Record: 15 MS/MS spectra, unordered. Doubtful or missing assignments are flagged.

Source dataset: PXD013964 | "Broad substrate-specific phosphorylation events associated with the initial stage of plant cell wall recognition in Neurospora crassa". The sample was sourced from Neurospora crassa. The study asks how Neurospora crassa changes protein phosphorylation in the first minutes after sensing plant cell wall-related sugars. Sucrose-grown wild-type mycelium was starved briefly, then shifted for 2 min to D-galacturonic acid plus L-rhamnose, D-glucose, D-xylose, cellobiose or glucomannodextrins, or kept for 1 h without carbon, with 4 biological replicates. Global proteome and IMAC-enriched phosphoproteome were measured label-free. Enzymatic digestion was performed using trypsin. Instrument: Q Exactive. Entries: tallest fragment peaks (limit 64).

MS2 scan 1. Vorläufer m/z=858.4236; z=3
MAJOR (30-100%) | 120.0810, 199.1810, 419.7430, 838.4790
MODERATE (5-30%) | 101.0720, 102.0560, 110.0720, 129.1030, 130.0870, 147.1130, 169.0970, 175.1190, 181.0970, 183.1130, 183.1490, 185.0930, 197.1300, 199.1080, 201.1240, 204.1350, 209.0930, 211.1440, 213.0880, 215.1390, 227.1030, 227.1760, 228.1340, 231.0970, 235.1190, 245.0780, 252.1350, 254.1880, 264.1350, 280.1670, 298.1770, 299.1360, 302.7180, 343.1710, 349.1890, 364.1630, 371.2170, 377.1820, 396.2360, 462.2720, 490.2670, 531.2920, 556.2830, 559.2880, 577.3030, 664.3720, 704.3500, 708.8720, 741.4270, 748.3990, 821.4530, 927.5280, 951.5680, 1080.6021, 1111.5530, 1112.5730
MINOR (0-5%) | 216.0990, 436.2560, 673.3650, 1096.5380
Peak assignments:
y1	175.12
y4	531.29
y6	741.43
y6++	371.22
y7	838.48
y7++	419.74
y8	951.57
y9	1080.60
b2	227.10
y7-NH3	821.45
b2-H2O	209.09
b4-H2O	377.18
b5-H2O	490.27
b6-H2O	577.30
b11-H3PO4	1096.54
a1	102.06
a2	199.11
PA internal	169.10
LS-H2O internal	183.11
PL-CO internal	183.15
LS internal	201.12
PL internal	211.14
TE-H2O internal	213.09
TE internal	231.10
PLS-H2O internal	280.17
PLS internal	298.18
PPIQ internal	436.26
PPIQLD internal	664.37
immonium Q	101.07
immonium F	120.08
Candidate: EPAPLSLFDGS(+79.97)PTTELPPIQLDR
Est. probability: 65%
Other possibilities: EPAPLS(+79.97)LFDGSPTTELPPIQLDR (10%); EPAPLSLFDGSPTT(+79.97)ELPPIQLDR (5%); EPAPLSLFDGSPT(+79.97)TELPPIQLDR (5%)
Localization is not certain.
Species: Neurospora crassa

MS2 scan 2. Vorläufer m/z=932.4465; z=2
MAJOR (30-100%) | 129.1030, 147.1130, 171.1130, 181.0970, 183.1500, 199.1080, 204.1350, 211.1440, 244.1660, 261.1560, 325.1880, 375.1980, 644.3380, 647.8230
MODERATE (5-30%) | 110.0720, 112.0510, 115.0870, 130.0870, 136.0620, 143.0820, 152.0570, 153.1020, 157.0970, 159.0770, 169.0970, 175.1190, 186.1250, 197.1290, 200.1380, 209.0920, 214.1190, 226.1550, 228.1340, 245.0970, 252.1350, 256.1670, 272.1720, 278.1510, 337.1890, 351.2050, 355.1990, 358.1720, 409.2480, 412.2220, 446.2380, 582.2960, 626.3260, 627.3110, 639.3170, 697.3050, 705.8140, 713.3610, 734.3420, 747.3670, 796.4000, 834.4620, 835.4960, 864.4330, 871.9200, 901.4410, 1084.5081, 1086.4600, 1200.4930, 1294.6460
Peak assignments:
y1	147.11
y2	204.14
y3	261.16
y4	375.20
y5	446.24
y7	644.34
y11	1086.46
y12	1200.49
y14++	705.81
b2	157.10
b3	256.17
y1-NH3	130.09
y2-H2O	186.13
y4-NH3	358.17
y7-H2O	626.33
y7-NH3	627.31
y8-H3PO4	713.36
y10-H3PO4	901.44
y14-NH3++	697.31
a2	129.10
PIN internal	325.19
GVPT internal	355.20
PTPI internal	409.25
PINS internal	412.22
Candidate: VGVPTPINSSTS(+79.97)PTANGGK
Est. probability: 90%
Other possibilities: VGVPTPINSS(+79.97)TSPTANGGK (5%)
Localization is not certain.
Error: +0.5 ppm
Share of listed intensity explained: 39%
Species: Neurospora crassa

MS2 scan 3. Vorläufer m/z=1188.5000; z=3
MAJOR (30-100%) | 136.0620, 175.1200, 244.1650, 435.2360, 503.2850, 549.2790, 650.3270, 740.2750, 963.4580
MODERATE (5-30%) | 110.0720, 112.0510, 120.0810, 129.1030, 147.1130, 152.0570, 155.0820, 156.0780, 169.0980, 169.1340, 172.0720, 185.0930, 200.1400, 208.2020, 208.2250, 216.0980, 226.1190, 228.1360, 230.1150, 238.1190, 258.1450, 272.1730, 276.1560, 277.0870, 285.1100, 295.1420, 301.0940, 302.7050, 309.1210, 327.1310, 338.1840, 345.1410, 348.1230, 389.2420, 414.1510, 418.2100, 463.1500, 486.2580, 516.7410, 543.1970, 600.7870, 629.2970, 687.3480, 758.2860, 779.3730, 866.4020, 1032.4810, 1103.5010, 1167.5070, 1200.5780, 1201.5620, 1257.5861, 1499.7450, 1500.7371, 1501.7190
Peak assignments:
y1	175.12
y2	338.18
y3	435.24
y4	549.28
y5	650.33
y6	779.37
y7	866.40
y8	963.46
b2	172.07
y3-NH3	418.21
y9-H3PO4	1032.48
y9-H3PO4++	516.74
y11-H3PO4	1200.58
y11-H3PO4++	600.79
y12-H3PO4	1257.59
y12-H3PO4++	629.30
GP internal	155.08
PA internal	169.10
PS internal	185.09
LN-CO internal	200.14
QS internal	216.10
GPA internal	226.12
LN internal	228.14
QSE-H2O internal	327.13
QSE internal	345.14
immonium F	120.08
Candidate: GNSGDFGM(+15.99)SALNLGNNQSEQGNGPAS(+79.97)PSETNPYR
Est. probability: 90%
Other possibilities: none
Error: +2.5 ppm
Share of listed intensity explained: 50%
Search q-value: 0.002
Species: Neurospora crassa

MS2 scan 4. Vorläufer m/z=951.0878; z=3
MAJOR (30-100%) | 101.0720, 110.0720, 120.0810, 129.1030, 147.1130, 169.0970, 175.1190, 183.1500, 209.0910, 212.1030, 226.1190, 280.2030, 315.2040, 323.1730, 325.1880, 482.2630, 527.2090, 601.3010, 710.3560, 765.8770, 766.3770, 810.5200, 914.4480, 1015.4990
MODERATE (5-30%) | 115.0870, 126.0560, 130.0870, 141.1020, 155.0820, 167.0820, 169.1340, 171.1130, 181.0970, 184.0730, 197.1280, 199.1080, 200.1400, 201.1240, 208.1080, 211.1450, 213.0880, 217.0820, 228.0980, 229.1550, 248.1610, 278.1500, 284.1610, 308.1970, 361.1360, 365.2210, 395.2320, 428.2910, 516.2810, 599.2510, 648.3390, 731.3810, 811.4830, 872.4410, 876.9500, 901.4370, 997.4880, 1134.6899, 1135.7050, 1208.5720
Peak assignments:
y1	147.11
y2	248.16
y3	395.23
y4	482.26
y6	710.36
y8	914.45
y9	1015.50
b4	361.14
y1-H2O	129.10
y1-NH3	130.09
y9-H2O	997.49
b3-H2O	228.10
PPQ internal	323.17
PPPQLD internal	648.34
immonium Q	101.07
immonium F	120.08
Candidate: SSADTTPPPQLDTLS(+79.97)NMTGFPMSFTK
Est. probability: 40%
Other possibilities: SSADTT(+79.97)PPPQLDTLSNMTGFPMSFTK (25%); SSADTTPPPQLDTLSNMT(+79.97)GFPMSFTK (10%); SSADTTPPPQLDT(+79.97)LSNMTGFPMSFTK (10%)
Localization is not certain.
Species: Neurospora crassa

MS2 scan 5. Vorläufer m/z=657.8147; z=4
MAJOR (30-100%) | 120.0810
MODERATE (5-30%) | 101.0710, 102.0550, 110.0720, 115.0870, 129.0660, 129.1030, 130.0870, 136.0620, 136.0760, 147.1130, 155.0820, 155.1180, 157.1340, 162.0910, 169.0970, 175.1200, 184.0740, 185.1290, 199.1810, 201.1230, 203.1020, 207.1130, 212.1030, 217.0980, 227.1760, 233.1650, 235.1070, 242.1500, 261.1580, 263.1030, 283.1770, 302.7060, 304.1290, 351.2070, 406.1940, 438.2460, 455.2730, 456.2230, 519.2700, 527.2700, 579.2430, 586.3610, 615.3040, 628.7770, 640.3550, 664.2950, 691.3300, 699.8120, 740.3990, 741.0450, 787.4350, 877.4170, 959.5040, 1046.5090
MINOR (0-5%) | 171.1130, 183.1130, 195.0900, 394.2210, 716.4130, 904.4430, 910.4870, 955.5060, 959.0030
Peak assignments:
y1	147.11
y4	406.19
y8	904.44
y10	1046.51
b4	519.27
b10++	579.24
b11++	628.78
b12++	664.30
b13++	699.81
y1-H2O	129.10
y1-NH3	130.09
y4-NH3++	195.09
b4-CH4SO	455.27
b12-H3PO4++	615.30
immonium Q	101.07
immonium E	102.06
Candidate: RKSM(+15.99)TNT(+79.97)GANVAALAAALQQESGDK
Est. probability: 40%
Other possibilities: RKSM(+15.99)T(+79.97)NTGANVAALAAALQQESGDK (35%); RKS(+79.97)M(+15.99)TNTGANVAALAAALQQESGDK (10%)
Localization is not certain.
Species: Neurospora crassa

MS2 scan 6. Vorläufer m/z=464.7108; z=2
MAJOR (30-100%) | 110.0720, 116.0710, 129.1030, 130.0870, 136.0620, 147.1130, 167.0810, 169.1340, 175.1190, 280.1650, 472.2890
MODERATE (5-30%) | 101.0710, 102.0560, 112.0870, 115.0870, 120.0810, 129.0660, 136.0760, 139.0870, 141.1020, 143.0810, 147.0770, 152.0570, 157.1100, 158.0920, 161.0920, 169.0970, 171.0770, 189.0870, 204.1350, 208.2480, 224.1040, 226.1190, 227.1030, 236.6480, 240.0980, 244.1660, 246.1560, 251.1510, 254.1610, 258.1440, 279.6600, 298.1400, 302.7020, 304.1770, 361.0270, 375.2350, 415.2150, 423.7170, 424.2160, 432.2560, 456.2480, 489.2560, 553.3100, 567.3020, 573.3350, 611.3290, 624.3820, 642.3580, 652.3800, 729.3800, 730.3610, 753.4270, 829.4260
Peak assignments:
y1	175.12
y3	375.24
y4	472.29
y4++	236.65
y5	573.34
b2	189.09
y1-H2O	157.11
y1-NH3	158.09
y6-H3PO4	642.36
b2-H2O	171.08
a2	161.09
immonium R-NH3	112.09
Candidate: TSS(+79.97)TPSLR
Est. probability: 85%
Other possibilities: TS(+79.97)STPSLR (5%)
Localization is not certain.
Error: +0.8 ppm
Share of listed intensity explained: 23%
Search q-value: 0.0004
Species: Neurospora crassa

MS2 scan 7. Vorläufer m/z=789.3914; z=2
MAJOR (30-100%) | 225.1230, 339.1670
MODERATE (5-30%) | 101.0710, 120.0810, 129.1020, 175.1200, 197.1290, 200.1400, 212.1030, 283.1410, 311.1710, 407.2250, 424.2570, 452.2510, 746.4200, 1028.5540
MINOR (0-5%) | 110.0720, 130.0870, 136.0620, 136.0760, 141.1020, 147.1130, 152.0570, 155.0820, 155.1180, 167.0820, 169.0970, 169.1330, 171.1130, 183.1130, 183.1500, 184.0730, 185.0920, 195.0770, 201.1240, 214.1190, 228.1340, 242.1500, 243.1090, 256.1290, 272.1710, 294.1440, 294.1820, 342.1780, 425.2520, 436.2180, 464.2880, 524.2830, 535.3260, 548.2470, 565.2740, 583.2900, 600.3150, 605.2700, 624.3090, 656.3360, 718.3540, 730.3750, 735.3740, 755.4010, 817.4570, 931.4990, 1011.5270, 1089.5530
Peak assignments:
y1	147.11
y2	294.18
y4	464.29
y5	535.33
y7	746.42
y8	817.46
y9	931.50
y10	1028.55
y1-H2O	129.10
y1-NH3	130.09
y10-NH3	1011.53
b2-H3PO4	225.12
b3-H3PO4	339.17
b4-H3PO4	452.25
AP-CO internal	141.10
AP internal	169.10
GL internal	171.11
LN-CO internal	200.14
PN internal	212.10
LN internal	228.13
AGL internal	242.15
NAG internal	243.11
PNA internal	283.14
PNAPNA internal	565.27
PNAGLF internal	600.32
immonium F	120.08
Candidate: (+42.01)-S(+79.97)LNIPNAPNAGLFK
Est. probability: 99%
Other possibilities: none
Error: +2.0 ppm
Share of listed intensity explained: 66%
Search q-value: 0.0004
Species: Neurospora crassa

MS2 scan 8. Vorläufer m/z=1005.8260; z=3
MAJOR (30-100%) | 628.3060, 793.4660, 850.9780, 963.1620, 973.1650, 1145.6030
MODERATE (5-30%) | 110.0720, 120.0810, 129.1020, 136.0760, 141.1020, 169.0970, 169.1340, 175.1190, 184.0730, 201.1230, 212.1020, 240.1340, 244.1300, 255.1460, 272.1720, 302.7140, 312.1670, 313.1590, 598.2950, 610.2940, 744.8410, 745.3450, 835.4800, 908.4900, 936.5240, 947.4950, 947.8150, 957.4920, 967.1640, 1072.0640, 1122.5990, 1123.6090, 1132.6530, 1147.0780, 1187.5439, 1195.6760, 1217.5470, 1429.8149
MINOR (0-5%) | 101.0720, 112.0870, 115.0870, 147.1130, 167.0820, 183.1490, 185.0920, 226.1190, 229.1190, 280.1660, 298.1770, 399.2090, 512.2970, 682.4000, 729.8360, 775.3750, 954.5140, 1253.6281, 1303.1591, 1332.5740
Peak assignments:
y1	175.12
y2	272.17
y8	835.48
y9	936.52
y11	1132.65
y14	1429.81
y15++	793.47
y16++	850.98
y17++	908.49
y20++	1072.06
y21++	1145.60
y23++	1253.63
y24++	1303.16
y2-NH3	255.15
y3-NH3	312.17
b3-H3PO4	313.16
b6-H3PO4	628.31
b7-H3PO4	775.38
b11-H3PO4	1217.55
b12-H3PO4	1332.57
b13-H3PO4++	744.84
precursor-H3PO4+++	973.17
PA-CO internal	141.10
PS-H2O internal	167.08
PA internal	169.10
PS internal	185.09
VT internal	201.12
PSL-H2O internal	280.17
PSL internal	298.18
immonium Q	101.07
immonium R-NH3	112.09
immonium F	120.08
b13-H3PO4++ iso1	745.35
Candidate: S(+79.97)SRVTDFPTEDDRPSLPVTPAPIQGPR
Est. probability: 70%
Other possibilities: SS(+79.97)RVTDFPTEDDRPSLPVTPAPIQGPR (25%)
Localization is not certain.
Species: Neurospora crassa

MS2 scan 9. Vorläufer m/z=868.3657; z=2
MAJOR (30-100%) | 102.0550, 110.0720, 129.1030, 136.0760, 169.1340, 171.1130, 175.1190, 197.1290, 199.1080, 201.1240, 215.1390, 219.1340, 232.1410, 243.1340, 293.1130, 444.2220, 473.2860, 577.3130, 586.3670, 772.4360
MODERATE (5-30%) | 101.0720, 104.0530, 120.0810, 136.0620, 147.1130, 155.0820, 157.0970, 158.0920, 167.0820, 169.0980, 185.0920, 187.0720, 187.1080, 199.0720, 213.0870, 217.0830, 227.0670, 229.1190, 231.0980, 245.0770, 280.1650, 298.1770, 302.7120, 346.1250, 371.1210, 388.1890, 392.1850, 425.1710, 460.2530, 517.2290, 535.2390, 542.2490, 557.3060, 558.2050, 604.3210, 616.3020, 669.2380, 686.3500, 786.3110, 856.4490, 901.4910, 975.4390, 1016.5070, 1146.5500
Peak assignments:
y2	219.13
b2	243.13
b4	535.24
y2-H2O	201.12
b3-H2O	388.19
b4-H2O	517.23
b5-H2O	616.30
b8-H2O	975.44
a1	102.06
a2	215.14
immonium Y	136.08
Candidate: EIYEVETET(+79.97)EDVLS
Est. probability: 30%
Other possibilities: EIYEVET(+79.97)ETEDVLS (30%)
Localization is not certain.

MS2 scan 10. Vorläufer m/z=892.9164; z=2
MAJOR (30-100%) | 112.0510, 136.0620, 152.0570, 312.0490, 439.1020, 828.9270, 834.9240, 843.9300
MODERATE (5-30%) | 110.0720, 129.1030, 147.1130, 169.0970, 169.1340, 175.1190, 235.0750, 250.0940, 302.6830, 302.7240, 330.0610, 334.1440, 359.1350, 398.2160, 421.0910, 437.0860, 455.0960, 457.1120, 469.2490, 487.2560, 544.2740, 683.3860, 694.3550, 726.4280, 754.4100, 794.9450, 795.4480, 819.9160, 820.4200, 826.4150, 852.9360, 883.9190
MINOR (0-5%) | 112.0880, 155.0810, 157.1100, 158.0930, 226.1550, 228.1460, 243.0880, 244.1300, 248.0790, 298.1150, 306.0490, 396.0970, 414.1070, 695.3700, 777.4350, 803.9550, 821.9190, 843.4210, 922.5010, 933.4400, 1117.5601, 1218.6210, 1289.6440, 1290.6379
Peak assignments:
y1	175.12
y10	933.44
y12	1117.56
y14	1289.64
b2	228.15
y1-H2O	157.11
y1-NH3	158.09
b4-H3PO4	398.22
b5-H3PO4	469.25
precursor-H3PO4++	843.93
precursor-H2O++	883.92
immonium R-NH3	112.09
y14 iso1	1290.64
Candidate: RAS(+79.97)TATALSAAGTAGNER
Est. probability: 65%
Other possibilities: RAST(+79.97)ATALSAAGTAGNER (20%)
Localization is not certain.
Species: Neurospora crassa

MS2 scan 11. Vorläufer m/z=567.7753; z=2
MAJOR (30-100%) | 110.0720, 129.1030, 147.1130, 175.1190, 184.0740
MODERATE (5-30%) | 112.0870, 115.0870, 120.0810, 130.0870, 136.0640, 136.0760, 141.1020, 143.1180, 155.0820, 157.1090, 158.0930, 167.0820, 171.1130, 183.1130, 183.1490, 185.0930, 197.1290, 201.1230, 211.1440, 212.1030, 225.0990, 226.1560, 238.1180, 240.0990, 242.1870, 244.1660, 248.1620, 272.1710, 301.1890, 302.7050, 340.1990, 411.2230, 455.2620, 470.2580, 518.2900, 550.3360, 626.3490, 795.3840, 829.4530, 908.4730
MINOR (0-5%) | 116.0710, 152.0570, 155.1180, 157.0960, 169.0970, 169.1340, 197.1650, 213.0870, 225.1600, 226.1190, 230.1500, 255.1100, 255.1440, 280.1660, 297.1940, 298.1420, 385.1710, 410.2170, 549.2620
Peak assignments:
y1	147.11
y2	248.16
y3	411.22
b2	242.19
y1-H2O	129.10
y1-NH3	130.09
y2-H2O	230.15
y5-H3PO4++	298.14
y7-H3PO4	795.38
y8-H3PO4	908.47
b2-NH3	225.16
b6-H3PO4	626.35
immonium Y	136.08
Candidate: KLSLS(+79.97)DYTK
Est. probability: 50%
Other possibilities: KLS(+79.97)LSDYTK (50%)
Localization is not certain.
Species: Neurospora crassa

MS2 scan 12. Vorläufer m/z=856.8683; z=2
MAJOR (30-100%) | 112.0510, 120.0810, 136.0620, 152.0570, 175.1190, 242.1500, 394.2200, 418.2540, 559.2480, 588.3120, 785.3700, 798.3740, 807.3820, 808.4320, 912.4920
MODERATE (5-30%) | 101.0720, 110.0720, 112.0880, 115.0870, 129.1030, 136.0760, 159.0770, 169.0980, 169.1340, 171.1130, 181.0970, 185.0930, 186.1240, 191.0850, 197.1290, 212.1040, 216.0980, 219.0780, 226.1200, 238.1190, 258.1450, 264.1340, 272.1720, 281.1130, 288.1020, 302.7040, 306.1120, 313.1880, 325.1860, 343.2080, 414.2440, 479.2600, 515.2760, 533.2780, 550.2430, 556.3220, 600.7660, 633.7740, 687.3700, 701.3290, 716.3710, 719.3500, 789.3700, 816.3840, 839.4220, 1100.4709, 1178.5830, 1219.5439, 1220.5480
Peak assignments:
y1	175.12
y3	418.25
y4	533.28
y6	719.35
y10++	559.25
b3	242.15
b4	313.19
y6-H2O	701.33
y10-NH3	1100.47
y10-H2O++	550.24
y11-H3PO4++	600.77
a2	101.07
precursor-H3PO4++	807.38
immonium R-NH3	112.09
Candidate: GALATT(+79.97)PGEDADDSRR via the M+1 peak
Est. probability: 90%
Other possibilities: none
Share of listed intensity explained: 30%

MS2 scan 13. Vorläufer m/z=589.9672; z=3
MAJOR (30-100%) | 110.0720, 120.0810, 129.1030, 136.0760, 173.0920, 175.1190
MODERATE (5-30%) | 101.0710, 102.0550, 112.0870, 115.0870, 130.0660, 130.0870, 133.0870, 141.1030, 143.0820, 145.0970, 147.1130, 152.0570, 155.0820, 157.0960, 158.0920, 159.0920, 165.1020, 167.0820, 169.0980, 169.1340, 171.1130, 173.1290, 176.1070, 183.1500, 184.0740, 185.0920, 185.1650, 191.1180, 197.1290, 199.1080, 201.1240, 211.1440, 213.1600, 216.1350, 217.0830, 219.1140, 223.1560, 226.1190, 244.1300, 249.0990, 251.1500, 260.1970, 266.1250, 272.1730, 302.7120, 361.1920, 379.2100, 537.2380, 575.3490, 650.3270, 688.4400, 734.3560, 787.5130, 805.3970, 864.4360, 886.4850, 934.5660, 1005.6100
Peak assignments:
y1	147.11
y2	260.20
y6	734.36
y7	805.40
b2	266.13
b3	379.21
b7	864.44
y1-H2O	129.10
y1-NH3	130.09
b2-NH3	249.10
a1	101.07
immonium E	102.06
immonium H	110.07
immonium W	159.09
Candidate: QHILEWGVASEEELK
Est. probability: 99%
Other possibilities: none
Error: -2.3 ppm
Share of listed intensity explained: 32%
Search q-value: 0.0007
Species: Neurospora crassa

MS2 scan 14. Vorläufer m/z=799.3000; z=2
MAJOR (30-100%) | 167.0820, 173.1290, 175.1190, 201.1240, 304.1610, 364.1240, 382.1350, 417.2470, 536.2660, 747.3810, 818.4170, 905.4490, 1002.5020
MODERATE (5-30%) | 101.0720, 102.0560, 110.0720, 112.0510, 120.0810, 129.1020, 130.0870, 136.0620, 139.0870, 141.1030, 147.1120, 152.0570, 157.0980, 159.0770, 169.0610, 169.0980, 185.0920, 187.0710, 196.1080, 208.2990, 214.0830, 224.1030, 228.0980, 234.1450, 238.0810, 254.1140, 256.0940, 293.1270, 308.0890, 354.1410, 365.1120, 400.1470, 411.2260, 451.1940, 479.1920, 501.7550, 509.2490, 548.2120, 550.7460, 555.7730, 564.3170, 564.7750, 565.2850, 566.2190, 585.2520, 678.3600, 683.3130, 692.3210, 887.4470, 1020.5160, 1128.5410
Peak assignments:
y1	175.12
y2	304.16
y3	417.25
y4	564.32
y5	678.36
y9++	550.75
b2	187.07
y6-H3PO4	747.38
y7-H3PO4	818.42
y8-H3PO4	905.45
y9-H3PO4	1002.50
y9-H3PO4++	501.76
y10-H3PO4++	585.25
b2-H2O	169.06
b3-H2O	256.09
b5-H3PO4	400.15
a1	102.06
a2	159.08
PS-CO internal	157.10
PS-H2O internal	167.08
PS internal	185.09
immonium F	120.08
Candidate: EGSGS(+79.97)PSAS(+79.97)NFLER
Est. probability: 95%
Other possibilities: none
Error: -0.3 ppm
Share of listed intensity explained: 48%
Species: Neurospora crassa

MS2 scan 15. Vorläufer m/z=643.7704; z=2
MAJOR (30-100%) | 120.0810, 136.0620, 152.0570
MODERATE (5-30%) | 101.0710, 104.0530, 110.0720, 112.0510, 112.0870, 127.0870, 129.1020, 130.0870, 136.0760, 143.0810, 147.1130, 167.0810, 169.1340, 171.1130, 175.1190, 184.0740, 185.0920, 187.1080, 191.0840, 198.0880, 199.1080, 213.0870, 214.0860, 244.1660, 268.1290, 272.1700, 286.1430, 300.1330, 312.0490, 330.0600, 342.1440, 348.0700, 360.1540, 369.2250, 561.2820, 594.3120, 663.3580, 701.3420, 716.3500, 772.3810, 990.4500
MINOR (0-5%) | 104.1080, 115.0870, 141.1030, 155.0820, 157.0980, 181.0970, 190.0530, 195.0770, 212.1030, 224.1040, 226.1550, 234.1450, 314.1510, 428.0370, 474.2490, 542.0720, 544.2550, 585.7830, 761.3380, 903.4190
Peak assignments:
y1	175.12
y5	561.28
b2	199.11
b3	286.14
y5-NH3	544.26
y7-H3PO4	701.34
y8-H3PO4	772.38
y9-H3PO4	903.42
y10-H3PO4	990.45
b2-H2O	181.10
b3-H2O	268.13
a2	171.11
immonium M	104.05
immonium R-NH3	112.09
Candidate: TPSMAGT(+79.97)PASMR
Est. probability: 90%
Other possibilities: none
Error: +5.2 ppm
Share of listed intensity explained: 21%
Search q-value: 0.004
Species: Neurospora crassa